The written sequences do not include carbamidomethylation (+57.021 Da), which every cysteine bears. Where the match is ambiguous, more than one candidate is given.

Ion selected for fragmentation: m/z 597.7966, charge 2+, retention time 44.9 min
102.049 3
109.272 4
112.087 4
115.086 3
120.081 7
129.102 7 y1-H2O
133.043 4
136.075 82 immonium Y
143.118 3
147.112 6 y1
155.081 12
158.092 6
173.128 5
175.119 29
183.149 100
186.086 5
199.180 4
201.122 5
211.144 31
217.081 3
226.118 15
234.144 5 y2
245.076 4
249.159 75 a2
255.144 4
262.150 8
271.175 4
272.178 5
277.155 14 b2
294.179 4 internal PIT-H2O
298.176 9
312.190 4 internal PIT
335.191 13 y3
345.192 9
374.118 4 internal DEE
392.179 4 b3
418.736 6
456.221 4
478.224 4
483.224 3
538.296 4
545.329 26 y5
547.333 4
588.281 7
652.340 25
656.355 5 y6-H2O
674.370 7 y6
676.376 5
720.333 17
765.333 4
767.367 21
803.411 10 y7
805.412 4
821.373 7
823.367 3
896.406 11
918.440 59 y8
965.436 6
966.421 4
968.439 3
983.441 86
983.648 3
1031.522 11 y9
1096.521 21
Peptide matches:
1. YLDEEPITSK, 0.99
Modifications: none | Formula: C53H83N11O20 | Theoretical neutral mass: 1193.5816 Da | Precursor mass error: -2.5 ppm | Explained intensity: 38% | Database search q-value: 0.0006 | Protein match: NTF2 domain-containing protein (AXG93_1593s1500, A0A176WNK1) | Position in protein: 136-145 | Observed mass: 1193.579 Da | Stretches of unproven order: P6-I7

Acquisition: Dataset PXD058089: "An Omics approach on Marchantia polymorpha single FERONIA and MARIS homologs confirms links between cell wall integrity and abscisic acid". The sample was sourced from Marchantia polymorpha. Sample conditions: run type: fraction series; material: thallus with rhizoids; pooled conditions: Tak-1, Tak-2, Mpfer-1, Mpmri-1; extract: strong cation exchange fractionation; fraction: SCX fraction 5. Digested with trypsin. Fragmentation: HCD; instrument: Q Exactive Plus.